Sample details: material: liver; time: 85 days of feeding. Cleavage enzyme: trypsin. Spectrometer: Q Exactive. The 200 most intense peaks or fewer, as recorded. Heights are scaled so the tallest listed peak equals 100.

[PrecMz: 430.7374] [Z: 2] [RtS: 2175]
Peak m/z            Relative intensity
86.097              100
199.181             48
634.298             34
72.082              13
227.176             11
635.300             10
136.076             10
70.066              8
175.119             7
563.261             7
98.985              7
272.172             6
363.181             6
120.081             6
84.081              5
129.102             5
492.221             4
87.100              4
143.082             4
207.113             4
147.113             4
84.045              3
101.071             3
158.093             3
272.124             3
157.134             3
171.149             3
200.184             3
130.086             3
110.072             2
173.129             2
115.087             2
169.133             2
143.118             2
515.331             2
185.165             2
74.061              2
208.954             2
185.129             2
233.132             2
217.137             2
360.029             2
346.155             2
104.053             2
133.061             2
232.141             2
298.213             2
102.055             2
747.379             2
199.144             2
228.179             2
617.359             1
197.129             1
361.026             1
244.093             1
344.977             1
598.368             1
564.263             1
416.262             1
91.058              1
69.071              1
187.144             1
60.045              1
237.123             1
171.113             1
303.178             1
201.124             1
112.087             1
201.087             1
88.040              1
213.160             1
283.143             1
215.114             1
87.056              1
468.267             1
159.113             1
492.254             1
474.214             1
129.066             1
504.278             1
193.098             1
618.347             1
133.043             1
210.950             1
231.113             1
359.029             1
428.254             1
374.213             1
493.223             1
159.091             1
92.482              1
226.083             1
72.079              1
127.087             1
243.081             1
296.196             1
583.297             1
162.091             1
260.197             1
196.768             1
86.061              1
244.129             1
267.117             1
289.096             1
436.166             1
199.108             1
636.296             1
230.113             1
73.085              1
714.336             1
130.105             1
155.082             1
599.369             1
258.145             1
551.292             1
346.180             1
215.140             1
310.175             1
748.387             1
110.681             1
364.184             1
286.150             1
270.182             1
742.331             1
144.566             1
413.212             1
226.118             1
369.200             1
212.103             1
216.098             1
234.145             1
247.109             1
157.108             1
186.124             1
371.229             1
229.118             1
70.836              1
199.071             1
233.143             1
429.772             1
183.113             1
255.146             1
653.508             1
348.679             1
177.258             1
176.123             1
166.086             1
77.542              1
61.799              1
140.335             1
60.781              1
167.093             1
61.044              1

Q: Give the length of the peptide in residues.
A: Residues: 8.

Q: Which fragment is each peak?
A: 86.097 [immonium L/I] | 199.181 [a2] | 634.298 [y6] | 227.176 [b2] | 635.300 [y6 isotope] | 175.119 [y1] | 563.261 [y5] | 363.181 [y3] | 492.221 [y4] | 87.100 [immonium L/I isotope] | 143.082 [int AA] | 84.045 [immonium E-H2O] | 158.093 [y1-NH3] | 272.124 [int AAE] | 157.134 [int IA-CO] | 200.184 [a2 isotope] | 115.087 [int AA-CO] | 185.129 [int IA] | 346.155 [y3-NH3] | 104.053 [immonium M] | 232.141 [y2] | 298.213 [b3] | 102.055 [immonium E] | 747.379 [y7] | 228.179 [b2 isotope] | 564.263 [y5 isotope] | 112.087 [immonium R-NH3] | 201.087 [int AE] | 215.114 [y2-NH3] | 474.214 [y4-H2O] | 493.223 [y4 isotope] | 748.387 [y7 isotope] | 364.184 [y3 isotope] | 157.108 [y1-H2O] | 233.143 [y2 isotope] | 176.123 [y1 isotope]

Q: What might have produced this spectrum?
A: LIAAEMGR (high)

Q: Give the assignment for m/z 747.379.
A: At m/z 747.379: y7, corresponding to the last 7 residues (IAAEMGR), charge 1+.